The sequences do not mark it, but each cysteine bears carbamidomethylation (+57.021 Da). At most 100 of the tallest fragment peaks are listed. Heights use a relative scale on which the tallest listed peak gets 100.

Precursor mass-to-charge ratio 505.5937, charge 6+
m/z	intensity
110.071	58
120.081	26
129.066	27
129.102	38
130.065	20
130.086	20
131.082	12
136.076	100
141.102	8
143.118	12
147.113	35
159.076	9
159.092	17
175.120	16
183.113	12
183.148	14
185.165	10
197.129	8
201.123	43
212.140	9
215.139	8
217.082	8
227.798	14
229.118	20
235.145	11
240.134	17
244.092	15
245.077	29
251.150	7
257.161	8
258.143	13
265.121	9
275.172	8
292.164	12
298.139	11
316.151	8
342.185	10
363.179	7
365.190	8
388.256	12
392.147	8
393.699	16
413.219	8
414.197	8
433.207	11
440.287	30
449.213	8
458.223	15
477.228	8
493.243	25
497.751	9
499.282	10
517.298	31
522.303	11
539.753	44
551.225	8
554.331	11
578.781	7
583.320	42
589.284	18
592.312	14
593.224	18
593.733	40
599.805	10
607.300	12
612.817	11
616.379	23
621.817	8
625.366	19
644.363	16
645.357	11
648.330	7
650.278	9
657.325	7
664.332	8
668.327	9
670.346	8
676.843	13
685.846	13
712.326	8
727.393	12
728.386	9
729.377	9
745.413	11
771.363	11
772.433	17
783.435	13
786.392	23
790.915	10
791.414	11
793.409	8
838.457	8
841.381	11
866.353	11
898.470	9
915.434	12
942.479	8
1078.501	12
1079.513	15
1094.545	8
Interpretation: GADINAPDKHHITPLLSAVYEGHVSCVK
Chance of being right: 99%
PTMs: only the fixed ones | Chemical formula: C133H210N38O41S | Theoretical neutral mass: 3027.5236 Da | Share of listed intensity explained: 41% | Cleavages seen: 14 of 27 | Neutral mass: 3027.519 Da
Assignments: 147.113 y(1) | 493.243 y(4) | 592.312 y(5) | 729.377 y(6) | 365.190 y(6) 2+ | 786.392 y(7) | 393.699 y(7) 2+ | 915.434 y(8) | 458.223 y(8) 2+ | 1078.501 y(9) | 539.753 y(9) 2+ | 589.284 y(10) 2+ | 668.327 y(12) 2+ | 129.066 b(2) | 244.092 b(3) | 578.781 b(11) 2+ | 685.846 b(13) 2+ | 790.915 b(15) 2+ | 129.102 y(1)-H2O | 130.086 y(1)-NH3 | 449.213 y(8)-H2O 2+ | 433.207 b(9)-NH3 2+ | 676.843 b(13)-H2O 2+ | 838.457 b(16)-H2O 2+ | 240.134 internal-SAV-H2O | 258.143 internal-SAV | 414.197 internal-ADIN | 728.386 internal-PDKHHI | 110.071 imm(H) | 136.076 imm(Y) | 791.414 b(15) 2+ M+1 | 1079.513 y(9) M+1

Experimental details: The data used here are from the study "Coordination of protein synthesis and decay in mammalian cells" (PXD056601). The analysed material came from Mus musculus. The sample was digested using trypsin. Precursors were fragmented using HCD; instrument: Orbitrap Exploris 480.